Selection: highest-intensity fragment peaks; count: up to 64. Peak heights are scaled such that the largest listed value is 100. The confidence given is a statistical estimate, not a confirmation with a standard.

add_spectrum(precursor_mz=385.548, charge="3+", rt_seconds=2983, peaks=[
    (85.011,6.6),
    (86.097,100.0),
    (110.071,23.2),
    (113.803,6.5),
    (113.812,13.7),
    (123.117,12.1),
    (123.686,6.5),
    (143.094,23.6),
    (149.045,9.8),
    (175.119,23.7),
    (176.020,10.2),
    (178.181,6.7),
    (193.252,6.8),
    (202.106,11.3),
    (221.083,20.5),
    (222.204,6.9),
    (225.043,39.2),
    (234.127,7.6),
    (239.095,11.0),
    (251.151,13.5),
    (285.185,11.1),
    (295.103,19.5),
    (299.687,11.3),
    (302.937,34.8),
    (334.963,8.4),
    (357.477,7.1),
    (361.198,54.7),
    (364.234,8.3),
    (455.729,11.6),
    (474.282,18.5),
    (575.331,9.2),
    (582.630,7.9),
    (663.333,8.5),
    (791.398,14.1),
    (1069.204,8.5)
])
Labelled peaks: 86.097 [L/I immonium] | 110.071 [H immonium] | 175.119 [y1+] | 251.151 [internal LH] | 361.198 [y2+] | 364.234 [b3+] | 455.729 [y7-H2O++] | 474.282 [y3+] | 575.331 [y4+] | 791.398 [y6+]
Peptide matches: {"ILHTDTIWR": 0.98}
Molecular formula: C53H83N15O14 | Theoretical neutral mass: 1153.6244 Da | Cleavages seen: 5 of 8 | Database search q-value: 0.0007 | Protein: F-box only protein 31 (FBXO31, Q5XUX0) | Measured neutral mass: 1153.622 Da | Order taken from the database: I1-H3, T4-D5

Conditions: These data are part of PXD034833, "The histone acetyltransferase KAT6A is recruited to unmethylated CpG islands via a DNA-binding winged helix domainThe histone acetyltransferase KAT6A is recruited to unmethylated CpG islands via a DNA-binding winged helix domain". The sample analysed here came from Homo sapiens. Experimental condition: strain: HEK293; material: cells; extract: FLAG immunoprecipitation. For digestion, trypsin was used. The measurements used Q Exactive HF as the mass spectrometer and HCD for fragmentation.